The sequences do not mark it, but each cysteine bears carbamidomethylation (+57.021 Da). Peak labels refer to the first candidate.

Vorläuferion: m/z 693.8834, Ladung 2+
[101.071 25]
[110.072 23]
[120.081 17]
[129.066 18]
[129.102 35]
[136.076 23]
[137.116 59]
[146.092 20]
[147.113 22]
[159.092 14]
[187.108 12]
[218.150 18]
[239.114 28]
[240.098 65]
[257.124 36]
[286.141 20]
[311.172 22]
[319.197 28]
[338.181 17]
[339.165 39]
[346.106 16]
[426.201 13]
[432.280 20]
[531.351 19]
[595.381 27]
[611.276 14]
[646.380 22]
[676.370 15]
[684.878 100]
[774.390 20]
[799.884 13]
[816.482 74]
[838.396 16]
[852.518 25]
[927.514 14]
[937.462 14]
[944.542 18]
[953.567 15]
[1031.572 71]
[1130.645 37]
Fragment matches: 147.113 y1+ +K | 218.150 y2+ +A | 319.197 y3+ +T | 432.280 y4+ +L | 531.351 y5+ +V | 646.380 y6+ +D | 816.482 y8+ +GL | 944.542 y9+ +Q | 1031.572 y10+ +S | 1130.645 y11+ +V | 257.124 b2+ +QQ | 129.102 y1-H2O+ | 927.514 y9-NH3+ | 239.114 b2-H2O+ | 240.098 b2-NH3+ | 338.181 b3-H2O+ | 339.165 b3-NH3+ | 426.201 b4-NH3+ | 611.276 b6-NH3+ | 838.396 b8-H2O+ | 101.071 a1+ | 684.878 precursor-H2O++ | 187.108 internal-VS | 286.141 internal-GLD
Plausible peptides:
#1 QQVSQGLDVLTAK (0.99)
Chemical formula: C59H103N17O21
Calculated mass: 1385.7514 Da
Precursor mass error: +0.6 ppm
Matched intensity: 69%
From protein: Vinculin (VCL, P18206)
Position in protein: 354-366
Protein's organism: Homo sapiens
Measured neutral mass: 1385.752 Da
Order not fixed by the main ion series: G6-L7

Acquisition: Species sampled: Homo sapiens. Sample details: extract: whole proteome; method: triplex SILAC (light/medium/heavy), basic reversed-phase fractionation, Q Exactive; silac mix: light DMSO, medium lenalidomide 1 uM, heavy lenalidomide 10 uM; fraction: 02. The data were collected using HCD fragmentation.